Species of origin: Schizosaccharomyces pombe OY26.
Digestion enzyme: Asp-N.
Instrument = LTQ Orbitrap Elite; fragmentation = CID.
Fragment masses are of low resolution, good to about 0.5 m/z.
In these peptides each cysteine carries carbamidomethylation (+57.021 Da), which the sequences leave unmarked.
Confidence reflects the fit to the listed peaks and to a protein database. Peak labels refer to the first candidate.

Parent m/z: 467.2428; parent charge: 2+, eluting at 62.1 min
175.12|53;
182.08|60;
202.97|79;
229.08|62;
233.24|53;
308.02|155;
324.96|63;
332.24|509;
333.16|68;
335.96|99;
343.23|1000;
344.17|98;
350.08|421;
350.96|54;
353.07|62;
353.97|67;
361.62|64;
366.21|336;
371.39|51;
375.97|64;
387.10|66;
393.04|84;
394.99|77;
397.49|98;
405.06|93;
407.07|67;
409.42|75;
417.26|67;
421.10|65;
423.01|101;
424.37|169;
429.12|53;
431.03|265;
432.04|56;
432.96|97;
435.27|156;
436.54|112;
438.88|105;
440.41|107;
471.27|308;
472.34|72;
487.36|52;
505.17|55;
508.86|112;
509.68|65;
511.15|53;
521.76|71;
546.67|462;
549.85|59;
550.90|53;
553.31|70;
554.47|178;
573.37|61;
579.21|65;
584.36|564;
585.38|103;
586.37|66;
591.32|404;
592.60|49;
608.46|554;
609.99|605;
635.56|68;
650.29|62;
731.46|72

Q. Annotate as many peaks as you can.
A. y3 at 343.23, b3 at 350.08, b3 13C at 350.96, y6 2+ at 366.21, a4 at 435.27, y4 at 471.27, y4 13C at 472.34, b5-H2O at 573.37, y5 at 584.36, y5 13C at 585.38, b5 at 591.32, y6 at 731.46

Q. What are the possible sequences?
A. DSFLQPAR
Match probability: 99%
Other candidates: n/a

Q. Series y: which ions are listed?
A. y3, y4, y5 and y6.

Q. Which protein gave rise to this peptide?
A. Carboxypeptidase Y (cpy1, O13849), residues 100 to 107.

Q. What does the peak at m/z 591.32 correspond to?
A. m/z 591.32 represents b5, namely the first 5 residues (DSFLQ), charge 1+.